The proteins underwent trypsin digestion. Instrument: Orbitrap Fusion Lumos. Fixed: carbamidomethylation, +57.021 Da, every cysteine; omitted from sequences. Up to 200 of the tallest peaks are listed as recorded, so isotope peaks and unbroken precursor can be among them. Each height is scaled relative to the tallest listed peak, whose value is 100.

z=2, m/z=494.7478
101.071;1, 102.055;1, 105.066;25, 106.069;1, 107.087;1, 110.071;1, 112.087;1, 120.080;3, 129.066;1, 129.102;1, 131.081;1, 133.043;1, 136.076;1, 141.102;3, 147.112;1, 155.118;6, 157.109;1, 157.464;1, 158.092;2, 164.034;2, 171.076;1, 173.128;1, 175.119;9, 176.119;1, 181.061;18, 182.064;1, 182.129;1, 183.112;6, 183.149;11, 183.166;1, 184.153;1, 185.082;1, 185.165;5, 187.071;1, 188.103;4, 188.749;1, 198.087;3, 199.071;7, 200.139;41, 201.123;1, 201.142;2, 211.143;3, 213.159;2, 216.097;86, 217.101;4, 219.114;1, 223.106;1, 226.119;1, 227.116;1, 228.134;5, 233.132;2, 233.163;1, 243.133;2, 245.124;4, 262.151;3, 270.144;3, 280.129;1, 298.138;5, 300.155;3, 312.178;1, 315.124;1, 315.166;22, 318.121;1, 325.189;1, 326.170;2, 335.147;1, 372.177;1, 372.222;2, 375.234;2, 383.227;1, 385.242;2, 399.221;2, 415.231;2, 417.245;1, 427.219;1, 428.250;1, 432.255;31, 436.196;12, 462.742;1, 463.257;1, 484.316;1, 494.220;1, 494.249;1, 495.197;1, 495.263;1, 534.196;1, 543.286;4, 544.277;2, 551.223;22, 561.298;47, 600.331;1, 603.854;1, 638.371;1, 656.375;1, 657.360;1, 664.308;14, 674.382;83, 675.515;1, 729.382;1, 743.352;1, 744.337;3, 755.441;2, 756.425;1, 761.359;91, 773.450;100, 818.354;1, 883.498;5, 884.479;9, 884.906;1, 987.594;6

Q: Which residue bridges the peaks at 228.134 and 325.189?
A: The gap is 97.055, which matches proline (P), residue mass 97.053.

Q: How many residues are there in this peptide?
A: The peptide is 8 residues long.

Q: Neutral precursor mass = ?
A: 987.481 Da, where the mass equals 2 times (m/z − 1.00728).

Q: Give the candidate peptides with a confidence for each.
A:
#1 NIPIDTCR - 99%

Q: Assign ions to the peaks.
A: 112.087 imm R-NH3, 133.043 imm C(cam), 157.109 y1-H2O, 158.092 y1-NH3, 175.119 y1, 200.139 a2, 201.142 a2 isotope, 228.134 b2, 318.121 y2-NH3, 325.189 b3, 326.170 int. PID, 335.147 y2, 372.177 y6-H2O^2, 427.219 int. PIDT, 436.196 y3, 534.196 y4-NH3, 551.223 y4, 664.308 y5, 743.352 y6-H2O, 744.337 y6-NH3, 761.359 y6

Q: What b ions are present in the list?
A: b2 and b3.

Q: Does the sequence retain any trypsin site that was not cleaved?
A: The peptide contains none.

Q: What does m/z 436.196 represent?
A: At m/z 436.196: y3, corresponding to the last 3 residues (TCR), charge 1+.